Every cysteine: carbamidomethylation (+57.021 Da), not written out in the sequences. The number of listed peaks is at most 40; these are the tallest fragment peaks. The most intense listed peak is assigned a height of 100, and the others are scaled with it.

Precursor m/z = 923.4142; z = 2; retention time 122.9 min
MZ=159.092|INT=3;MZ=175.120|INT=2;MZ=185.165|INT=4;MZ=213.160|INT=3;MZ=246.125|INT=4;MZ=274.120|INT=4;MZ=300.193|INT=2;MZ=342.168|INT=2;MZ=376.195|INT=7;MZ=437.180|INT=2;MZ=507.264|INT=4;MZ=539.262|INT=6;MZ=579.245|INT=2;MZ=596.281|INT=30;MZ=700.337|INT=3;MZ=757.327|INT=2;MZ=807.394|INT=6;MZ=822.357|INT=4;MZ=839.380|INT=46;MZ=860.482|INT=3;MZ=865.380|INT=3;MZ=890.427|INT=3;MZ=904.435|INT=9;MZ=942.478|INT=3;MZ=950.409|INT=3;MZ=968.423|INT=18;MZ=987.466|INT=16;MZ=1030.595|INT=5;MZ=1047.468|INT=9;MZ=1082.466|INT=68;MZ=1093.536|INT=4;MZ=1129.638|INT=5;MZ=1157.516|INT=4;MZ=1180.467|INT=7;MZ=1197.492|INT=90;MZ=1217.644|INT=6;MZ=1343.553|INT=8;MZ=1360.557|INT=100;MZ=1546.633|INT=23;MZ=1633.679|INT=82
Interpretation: unassigned
Precursor neutral mass: 1844.814 Da

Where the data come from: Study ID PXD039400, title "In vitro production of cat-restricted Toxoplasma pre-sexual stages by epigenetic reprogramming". Organisms in this study: Homo sapiens and Toxoplasma gondii RH. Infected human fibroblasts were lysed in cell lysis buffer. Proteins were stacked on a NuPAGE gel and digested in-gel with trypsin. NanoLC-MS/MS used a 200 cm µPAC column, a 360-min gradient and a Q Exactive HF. The sample: strain: RH AP2XII-1 mAID / AP2XI-2 mAID; material: infected human foreskin fibroblast cells; genotype: AP2XII-1 and AP2XI-2 conditional double knockdown (auxin-inducible degron); treatment: indole-3-acetic acid (AP2 depletion); time: 48 h; medium: DMEM with 10% fetal bovine serum. The sample was digested using trypsin. The mass spectrometer used for acquisition was Q Exactive HF.